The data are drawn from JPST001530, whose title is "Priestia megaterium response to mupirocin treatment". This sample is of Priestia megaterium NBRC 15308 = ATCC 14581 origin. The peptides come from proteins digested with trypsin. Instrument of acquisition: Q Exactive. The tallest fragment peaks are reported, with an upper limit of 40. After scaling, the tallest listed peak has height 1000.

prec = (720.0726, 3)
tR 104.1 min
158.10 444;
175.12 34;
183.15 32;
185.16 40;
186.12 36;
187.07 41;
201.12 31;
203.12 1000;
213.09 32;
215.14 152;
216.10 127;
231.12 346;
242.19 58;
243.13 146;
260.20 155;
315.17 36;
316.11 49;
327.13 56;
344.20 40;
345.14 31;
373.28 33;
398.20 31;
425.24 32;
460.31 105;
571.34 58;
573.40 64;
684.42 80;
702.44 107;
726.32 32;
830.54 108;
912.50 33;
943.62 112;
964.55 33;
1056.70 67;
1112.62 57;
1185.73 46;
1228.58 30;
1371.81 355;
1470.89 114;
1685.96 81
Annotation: 187.07 internal GE, 201.12 internal IS, 203.12 a2, 215.14 internal LE-28, 216.10 internal TN, 231.12 b2, 242.19 y2-18, 243.13 internal LE, 260.20 y2, 315.17 internal TNV, 316.11 internal GEE, 327.13 internal ETN-18, 344.20 b3, 345.14 internal ETN, 373.28 y3, 460.31 y4, 573.40 y5, 684.42 y6-18, 702.44 y6, 830.54 y7, 943.62 y8, 964.55 y17(2+), 1056.70 y9, 1185.73 y10, 1371.81 y12, 1470.89 y13, 1685.96 y15
Match: MVLETNVGEELLKEISILK
Match confidence: 99%
PTMs: none | Calculated mass: 2157.1967 Da | Cleavages seen: 14 of 18 | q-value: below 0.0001 | Protein match: Fructose-1,6-bisphosphatase class 3 (fbp, A0A0B6ATN9) | Organism: Priestia megaterium | Measured neutral mass: 2157.196 Da